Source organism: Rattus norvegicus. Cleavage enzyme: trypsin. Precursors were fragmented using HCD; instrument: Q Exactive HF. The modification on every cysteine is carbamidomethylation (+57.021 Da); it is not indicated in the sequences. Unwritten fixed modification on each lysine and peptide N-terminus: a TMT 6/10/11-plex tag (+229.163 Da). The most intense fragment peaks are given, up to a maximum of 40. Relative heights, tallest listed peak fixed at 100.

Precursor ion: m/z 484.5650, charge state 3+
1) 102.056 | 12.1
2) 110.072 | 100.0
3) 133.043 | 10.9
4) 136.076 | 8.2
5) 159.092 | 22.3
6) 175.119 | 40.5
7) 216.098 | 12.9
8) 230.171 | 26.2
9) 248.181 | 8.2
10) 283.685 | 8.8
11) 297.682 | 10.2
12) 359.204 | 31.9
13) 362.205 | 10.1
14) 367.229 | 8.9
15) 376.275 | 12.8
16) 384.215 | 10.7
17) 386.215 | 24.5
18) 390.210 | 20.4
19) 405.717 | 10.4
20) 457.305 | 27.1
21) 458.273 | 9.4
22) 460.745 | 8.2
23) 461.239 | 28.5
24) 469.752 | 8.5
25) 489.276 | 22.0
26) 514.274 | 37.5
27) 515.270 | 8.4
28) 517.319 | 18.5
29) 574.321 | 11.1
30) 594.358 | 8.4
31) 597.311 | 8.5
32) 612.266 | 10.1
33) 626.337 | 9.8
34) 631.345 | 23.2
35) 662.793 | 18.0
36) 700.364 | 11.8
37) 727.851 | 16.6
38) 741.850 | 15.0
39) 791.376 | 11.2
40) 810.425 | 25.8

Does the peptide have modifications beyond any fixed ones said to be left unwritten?
Yes. Present: oxidation on M6.

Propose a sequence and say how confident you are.
ACLGCM(ox)GAGPGR (99%)

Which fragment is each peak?
175.119 = y1, 386.215 = y4, 514.274 = y6, 461.239 = b2, 574.321 = b3, 631.345 = b4, 791.376 = b5, 597.311 = y7-CH4SO, 133.043 = imm. C(cam), 230.171 = cleaved tag
Apparently also in the isolation window: INHESQWPSHVSQR/4 at m/z 484.25, with 390.210 = y3, 489.276 = y4, 594.358 = b3, 626.337 = y5, 810.425 = y7